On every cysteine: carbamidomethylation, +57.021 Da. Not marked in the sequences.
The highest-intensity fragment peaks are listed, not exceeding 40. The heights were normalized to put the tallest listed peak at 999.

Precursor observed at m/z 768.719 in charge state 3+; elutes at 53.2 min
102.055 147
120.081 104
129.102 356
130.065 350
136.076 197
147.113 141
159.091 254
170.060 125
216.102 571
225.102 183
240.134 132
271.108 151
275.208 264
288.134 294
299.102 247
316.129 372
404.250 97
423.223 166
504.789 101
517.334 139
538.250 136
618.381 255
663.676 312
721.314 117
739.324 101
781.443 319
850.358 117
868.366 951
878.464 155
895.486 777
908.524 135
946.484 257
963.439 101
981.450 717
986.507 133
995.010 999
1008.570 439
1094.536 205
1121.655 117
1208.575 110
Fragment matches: 147.113 [y1 +K], 275.208 [y2 +K], 404.250 [y3 +E], 517.334 [y4 +L], 618.381 [y5 +T], 781.443 [y6 +Y], 895.486 [y7 +N], 1008.570 [y8 +I], 504.789 [y8²⁺], 1121.655 [y9 +I], 946.484 [y17²⁺], 995.010 [y18²⁺ +P], 663.676 [y18³⁺], 316.129 [b2 +WE], 129.102 [y1-H2O], 878.464 [y7-NH3], 288.134 [a2], 423.223 [internal-PPLD], 538.250 [internal-PPLDD], 102.055 [imm(E)], 136.076 [imm(Y)], 159.091 [imm(W)]
Proposed peptide: WEPPLDDGGSEIINYTLEKK (confidence 0.99)
Calculated monoisotopic mass: 2303.1321 Da
Bond coverage: 11 of 19
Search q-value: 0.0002
From protein: Titin (TTN, Q8WZ42)
Location: 15749-15768
Organism: Homo sapiens
Precursor neutral mass: 2303.135 Da

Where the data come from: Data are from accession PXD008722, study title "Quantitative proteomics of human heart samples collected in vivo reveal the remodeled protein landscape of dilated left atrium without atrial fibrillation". Organism of origin: Homo sapiens. Recorded for this sample: material: right atrium biopsy; clinical group: mitral valve regurgitation; fraction: 11. Digestion enzyme: trypsin. The spectra come from Q Exactive, and fragmentation was by HCD.